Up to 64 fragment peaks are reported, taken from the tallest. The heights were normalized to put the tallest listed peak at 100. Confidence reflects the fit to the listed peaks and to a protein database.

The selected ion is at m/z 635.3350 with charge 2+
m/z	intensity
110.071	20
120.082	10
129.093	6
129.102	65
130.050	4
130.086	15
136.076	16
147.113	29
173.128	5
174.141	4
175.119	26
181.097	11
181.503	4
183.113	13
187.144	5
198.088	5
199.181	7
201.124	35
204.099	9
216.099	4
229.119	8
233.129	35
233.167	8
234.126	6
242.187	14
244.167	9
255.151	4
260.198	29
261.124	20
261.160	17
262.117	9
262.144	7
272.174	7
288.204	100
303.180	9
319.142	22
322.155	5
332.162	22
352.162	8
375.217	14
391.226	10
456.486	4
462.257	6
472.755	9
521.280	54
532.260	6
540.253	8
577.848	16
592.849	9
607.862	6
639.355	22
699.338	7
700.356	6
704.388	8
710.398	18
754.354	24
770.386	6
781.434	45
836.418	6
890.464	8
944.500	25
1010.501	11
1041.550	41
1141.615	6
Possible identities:
#1 EVPYAAHVDIR [secure, 99%]
Molecular formula: C57H88N16O17
Calculated mass: 1268.6513 Da
Precursor mass error: +3.2 ppm
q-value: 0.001
Observed mass: 1268.655 Da
Residues whose order the peaks leave open: E1-V2, H7-D9
Peaks accounted for: immonium H 110.071; immonium Y 136.076; y1 175.119; a2 201.124; b2 229.119; PY-CO internal 233.129; PY internal 261.124; y2 288.204; PYA internal 332.162; HVD internal 352.162; y7²⁺ 391.226; y8²⁺ 472.755; y9²⁺ 521.280; y5 639.355; y6 710.398; y7 781.434; y8 944.500; y9 1041.550

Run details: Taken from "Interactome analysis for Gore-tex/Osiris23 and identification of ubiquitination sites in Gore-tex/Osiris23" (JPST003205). The sample analysed here came from Drosophila melanogaster. The sample: strain: Schneider 2 (S2) cells; material: cultured cells; medium: Sf-900II serum-free medium. Proteins were subjected to digestion with trypsin.